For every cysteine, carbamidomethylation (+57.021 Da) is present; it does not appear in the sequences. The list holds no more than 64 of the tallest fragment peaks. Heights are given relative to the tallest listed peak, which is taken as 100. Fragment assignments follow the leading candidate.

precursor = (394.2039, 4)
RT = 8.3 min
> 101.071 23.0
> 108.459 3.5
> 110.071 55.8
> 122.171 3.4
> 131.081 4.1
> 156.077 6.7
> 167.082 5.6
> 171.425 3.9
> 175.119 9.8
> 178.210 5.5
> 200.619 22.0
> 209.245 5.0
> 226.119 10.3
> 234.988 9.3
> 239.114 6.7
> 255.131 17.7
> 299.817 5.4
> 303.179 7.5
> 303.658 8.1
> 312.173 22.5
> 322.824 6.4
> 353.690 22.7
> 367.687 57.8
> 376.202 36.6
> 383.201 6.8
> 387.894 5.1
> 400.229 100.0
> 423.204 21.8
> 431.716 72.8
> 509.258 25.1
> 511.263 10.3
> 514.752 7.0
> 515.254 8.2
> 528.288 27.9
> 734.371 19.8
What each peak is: 400.23 -> y3; 431.72 -> b7^2; 367.69 -> b6^2; 110.07 -> immonium H; 528.29 -> y4; 509.26 -> b4; 101.07 -> immonium Q; 200.62 -> y3^2; 423.20 -> b7-NH3^2; 734.37 -> b6; 255.13 -> b4^2; 226.12 -> int QP; 511.26 -> y4-NH3; 175.12 -> y1; 515.25 -> b9-H2O^2 M+1; 303.66 -> b5^2; 303.18 -> y2; 514.75 -> b9-H2O^2; 383.20 -> y3-NH3
ID: HRSQPQQPSQPQR
Confidence: high
PTMs: none | Formula: C64H104N26O21 | Residues whose order the peaks leave open: H1-Q4, P8-S9

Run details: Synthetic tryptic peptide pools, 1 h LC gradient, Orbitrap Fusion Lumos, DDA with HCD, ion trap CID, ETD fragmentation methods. Recorded for this sample: run type: standard; material: synthetic tryptic peptide pool. MS/MS fragmentation: HCD. These are synthetic peptides, not a digest.